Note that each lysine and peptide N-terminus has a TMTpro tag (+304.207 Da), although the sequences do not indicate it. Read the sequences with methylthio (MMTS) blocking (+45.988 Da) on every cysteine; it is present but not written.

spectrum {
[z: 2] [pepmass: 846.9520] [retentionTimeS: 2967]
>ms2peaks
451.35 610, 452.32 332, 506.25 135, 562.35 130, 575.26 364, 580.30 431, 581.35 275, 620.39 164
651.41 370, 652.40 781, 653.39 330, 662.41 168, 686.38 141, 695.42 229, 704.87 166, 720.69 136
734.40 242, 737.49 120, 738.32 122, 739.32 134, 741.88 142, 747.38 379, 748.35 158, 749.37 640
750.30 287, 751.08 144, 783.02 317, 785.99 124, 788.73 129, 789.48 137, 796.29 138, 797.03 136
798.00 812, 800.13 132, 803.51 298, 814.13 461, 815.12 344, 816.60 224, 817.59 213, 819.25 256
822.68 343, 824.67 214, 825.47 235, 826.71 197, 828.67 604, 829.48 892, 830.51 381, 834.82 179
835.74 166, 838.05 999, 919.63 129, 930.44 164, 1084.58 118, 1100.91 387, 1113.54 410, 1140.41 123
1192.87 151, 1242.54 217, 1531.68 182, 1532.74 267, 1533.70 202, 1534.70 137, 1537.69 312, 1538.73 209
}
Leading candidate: SVENYTDEK (0.99)
Modifications: only the fixed ones; Formula: C61[13C]14H119N13[15N]4O26; Calculated mass: 1691.8863 Da; Precursor error: +1.8 ppm; Cleavages seen: 7 of 8; Protein match: Protein bicaudal D homolog 1 (BICD1, Q96G01); Protein positions: 444-452; Organism: Homo sapiens; Precursor neutral mass: 1691.889 Da; Order not shown by the fragments: V2-E3
Fragment ions: {"838.05": "parent-H2O(2+)", "451.35": "y(1)", "580.30": "y(2)", "1113.54": "b(7)", "651.41": "y(8)(2+)", "734.40": "b(4)", "695.42": "y(3)", "1242.54": "b(8)", "620.39": "b(3)", "796.29": "y(4)", "562.35": "y(2)-H2O"}

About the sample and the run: The specimen is from Homo sapiens. Sample details: strain: neuroblastoma cell line expressing inducible ALK-BirA*; material: cells; extract: streptavidin pull-down of biotinylated proteins. The protease here was trypsin. Tandem mass spectra were obtained on Orbitrap Fusion Lumos by means of CID fragmentation. Fragments were measured at unit resolution, so match them within 0.5 m/z.